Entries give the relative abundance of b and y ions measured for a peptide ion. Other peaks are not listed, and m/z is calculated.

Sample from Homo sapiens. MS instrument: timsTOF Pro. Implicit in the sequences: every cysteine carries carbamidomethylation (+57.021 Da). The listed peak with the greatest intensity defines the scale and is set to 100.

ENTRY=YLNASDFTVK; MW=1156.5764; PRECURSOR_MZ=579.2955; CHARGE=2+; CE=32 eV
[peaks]
246.181: 89 = y2
277.155: 70 = b2
549.267: 82 = b5
664.294: 100 = b6
881.436: 73 = y8

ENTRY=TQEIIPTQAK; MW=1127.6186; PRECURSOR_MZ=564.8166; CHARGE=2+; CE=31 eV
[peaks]
447.256: 100 = y4
472.240: 49 = b4
544.309: 71 = y5
657.393: 81 = y6
770.477: 44 = y7
783.425: 40 = b7
899.520: 65 = y8

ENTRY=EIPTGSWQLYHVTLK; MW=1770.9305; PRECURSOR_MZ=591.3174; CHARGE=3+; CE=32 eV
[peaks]
361.245: 17 = y3
460.313: 33 = y4
585.288: 25 = b6
594.332: 3 = y9++
597.372: 100 = y5
666.359: 29 = y11++
716.883: 38 = y12++
760.435: 18 = y6
765.409: 29 = y13++
771.367: 12 = b7
873.519: 24 = y7
1001.578: 29 = y8
1187.657: 22 = y9
1331.711: 7 = y11

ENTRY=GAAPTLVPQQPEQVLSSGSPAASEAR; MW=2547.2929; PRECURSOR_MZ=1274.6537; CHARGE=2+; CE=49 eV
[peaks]
462.231: 76 = y4
511.287: 43 = b6
610.356: 100 = b7
701.358: 54 = y7
788.390: 65 = y8
835.467: 66 = b9
963.526: 44 = b10
1060.579: 49 = b11
1585.782: 52 = y16

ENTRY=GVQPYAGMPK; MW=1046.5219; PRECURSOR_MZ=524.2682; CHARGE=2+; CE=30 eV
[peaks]
244.166: 11 = y2
375.206: 21 = y3
382.208: 26 = b4
432.228: 20 = y4
503.265: 54 = y5
666.328: 26 = y6
763.381: 100 = y7
804.371: 37 = b8
891.439: 16 = y8

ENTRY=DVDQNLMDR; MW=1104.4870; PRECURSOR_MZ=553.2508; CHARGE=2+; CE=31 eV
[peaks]
215.103: 84 = b2
290.146: 35 = y2
330.130: 39 = b3
421.186: 46 = y3
458.188: 30 = b4
534.270: 48 = y4
572.231: 19 = b5
648.313: 76 = y5
685.315: 22 = b6
776.372: 44 = y6
891.399: 100 = y7

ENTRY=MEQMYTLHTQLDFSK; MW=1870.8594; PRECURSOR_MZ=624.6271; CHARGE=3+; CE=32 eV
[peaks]
234.145: 66 = y2
389.149: 94 = b3
520.189: 51 = b4
544.790: 93 = y9++
568.249: 21 = b9++
609.324: 41 = y5
676.846: 47 = y11++
737.383: 100 = y6
742.366: 65 = y12++
784.300: 71 = b6
806.395: 26 = y13++
838.430: 25 = y7
1088.573: 46 = y9
1135.491: 37 = b9
1352.684: 65 = y11
1483.725: 37 = y12

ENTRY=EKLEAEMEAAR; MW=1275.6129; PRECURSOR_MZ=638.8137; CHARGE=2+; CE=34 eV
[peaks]
317.193: 100 = y3
371.229: 48 = b3
446.236: 66 = y4
500.271: 7 = b4
577.276: 62 = y5
706.319: 67 = y6
777.356: 58 = y7
906.399: 51 = y8
960.434: 39 = b8
1019.483: 72 = y9

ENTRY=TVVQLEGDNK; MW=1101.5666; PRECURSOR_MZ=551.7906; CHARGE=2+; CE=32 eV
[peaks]
201.123: 4 = b2
261.156: 13 = y2
300.192: 4 = b3
376.183: 6 = y3
428.250: 5 = b4
433.204: 32 = y4
541.334: 3 = b5
562.247: 48 = y5
670.377: 1 = b6
675.331: 100 = y6
803.389: 51 = y7
842.425: 2 = b8
902.458: 81 = y8
1001.526: 9 = y9

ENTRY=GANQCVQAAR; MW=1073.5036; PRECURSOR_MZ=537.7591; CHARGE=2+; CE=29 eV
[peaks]
445.252: 87 = y4
531.198: 100 = b5
544.320: 65 = y5
704.351: 87 = y6
832.409: 68 = y7

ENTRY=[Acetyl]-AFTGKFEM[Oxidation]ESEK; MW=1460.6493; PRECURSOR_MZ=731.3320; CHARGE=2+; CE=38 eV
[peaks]
363.187: 100 = y3
547.287: 42 = b5
639.265: 41 = y5
694.356: 48 = b6
768.308: 39 = y6
823.398: 11 = b7
915.376: 55 = y7
1100.493: 17 = y9
1201.541: 6 = y10
1348.609: 14 = y11